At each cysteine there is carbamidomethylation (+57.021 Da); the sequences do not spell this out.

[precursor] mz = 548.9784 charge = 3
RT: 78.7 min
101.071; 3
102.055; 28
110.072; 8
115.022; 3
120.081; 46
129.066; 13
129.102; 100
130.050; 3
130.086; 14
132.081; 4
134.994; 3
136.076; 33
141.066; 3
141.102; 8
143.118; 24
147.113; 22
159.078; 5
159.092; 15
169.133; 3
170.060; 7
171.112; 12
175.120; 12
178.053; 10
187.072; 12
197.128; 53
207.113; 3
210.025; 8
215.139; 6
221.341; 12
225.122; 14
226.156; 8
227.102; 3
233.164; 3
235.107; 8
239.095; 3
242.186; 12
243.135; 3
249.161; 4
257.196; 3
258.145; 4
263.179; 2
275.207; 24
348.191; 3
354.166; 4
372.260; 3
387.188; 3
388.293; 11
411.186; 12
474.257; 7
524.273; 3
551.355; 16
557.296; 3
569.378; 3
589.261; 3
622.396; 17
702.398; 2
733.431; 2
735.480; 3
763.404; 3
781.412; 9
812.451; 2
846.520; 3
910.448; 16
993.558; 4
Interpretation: [Gln->pyro-Glu]-QIEGLKEELAYLKK [very strong, 99%]
Chemical formula: C76H125N17O23
Precursor mass error: -0.0 ppm
Matched intensity: 58%
Taxon: Homo sapiens
Measured neutral mass: 1643.913 Da
Peak assignments: 101.07: imm Q, 102.06: imm E, 129.10: y1-H2O, 130.09: y1-NH3, 136.08: imm Y, 147.11: y1, 197.13: a2, 207.11: b2-H2O, 225.12: b2, 257.20: y2-H2O, 275.21: y2, 348.19: internal-LAY, 354.17: b3, 387.19: internal-KEE, 388.29: y3, 411.19: b4, 524.27: b5, 551.36: y4, 622.40: y5, 702.40: y12-NH3++, 735.48: y6, 763.40: b7-H2O, 781.41: b7, 846.52: y7-H2O, 910.45: b8, 993.56: y8

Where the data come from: The sample analysed here came from Homo sapiens. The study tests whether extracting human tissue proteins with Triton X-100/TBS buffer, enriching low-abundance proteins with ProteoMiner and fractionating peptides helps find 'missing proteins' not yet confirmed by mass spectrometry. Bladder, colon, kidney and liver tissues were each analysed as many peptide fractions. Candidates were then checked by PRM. The sample: material: colon tissue; method: LC-MS/MS, Q Exactive HF. Dissociation method: HCD.